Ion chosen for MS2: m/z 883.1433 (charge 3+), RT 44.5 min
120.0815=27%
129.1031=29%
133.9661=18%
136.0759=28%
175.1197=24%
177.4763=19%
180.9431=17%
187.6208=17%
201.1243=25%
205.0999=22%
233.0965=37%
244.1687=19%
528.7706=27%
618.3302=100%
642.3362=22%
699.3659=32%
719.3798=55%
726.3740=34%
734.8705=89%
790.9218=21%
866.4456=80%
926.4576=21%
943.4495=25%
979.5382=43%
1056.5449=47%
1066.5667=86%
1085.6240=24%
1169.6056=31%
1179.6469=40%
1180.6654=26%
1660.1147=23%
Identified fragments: 618.3302 y6, 719.3798 y7, 866.4456 y8, 979.5382 y9, 1066.5667 y10, 1179.6469 y11, 943.4495 b9, 1056.5449 b10, 528.7706 b10²⁺, 1169.6056 b11, 642.3362 b12²⁺, 699.3659 b13²⁺, 734.8705 b14²⁺, 129.1031 y1-H2O, 201.1243 IS internal, 120.0815 imm(F)
Proposed peptide: EISRPGSTDLLNNALSLFTPGSVMK
Certainty: 0.90
Mods: none
Precursor error: +14.9 ppm
Explained intensity: 68%
From protein: Penicillin binding protein transpeptidase domain (DEACI_0086, A0A8S0WKL6)
Protein positions: 176-200
Protein's organism: Acididesulfobacillus acetoxydans
Precursor neutral mass: 2646.408 Da
Residues the ladder does not order: E1-D9, P20-K25

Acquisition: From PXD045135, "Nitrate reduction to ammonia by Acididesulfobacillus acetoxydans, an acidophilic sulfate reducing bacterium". The sample comes from Acididesulfobacillus acetoxydans. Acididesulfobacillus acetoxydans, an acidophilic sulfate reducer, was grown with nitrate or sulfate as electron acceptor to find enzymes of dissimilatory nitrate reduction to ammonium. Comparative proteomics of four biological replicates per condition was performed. Conditions of this sample: strain: DSM 29876; material: cells; medium: anoxic basal medium with glycerol and yeast extract; time: mid-exponential phase; treatment: nitrate as electron acceptor (20 mM nitrate). The peptides come from proteins digested with trypsin. How were the spectra acquired? On Orbitrap Exploris 480, using HCD.